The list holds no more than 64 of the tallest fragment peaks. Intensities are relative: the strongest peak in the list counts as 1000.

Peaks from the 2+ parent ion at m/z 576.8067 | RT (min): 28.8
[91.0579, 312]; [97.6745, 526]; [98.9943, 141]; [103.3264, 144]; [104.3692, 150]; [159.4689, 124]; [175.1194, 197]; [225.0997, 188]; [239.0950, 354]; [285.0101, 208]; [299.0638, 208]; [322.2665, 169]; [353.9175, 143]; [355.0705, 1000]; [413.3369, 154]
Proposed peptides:
1. SHQLRGPMAR (0.60)
Measured neutral mass: 1151.599 Da
Fragment annotation: 175.1194 y1, 225.0997 b2

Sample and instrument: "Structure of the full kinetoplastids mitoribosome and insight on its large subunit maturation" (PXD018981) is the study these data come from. Organisms in this study: Leishmania tarentolae and Trypanosoma cruzi cruzi. Protease: trypsin. Peptides were fragmented with HCD and the spectra were recorded on Q Exactive.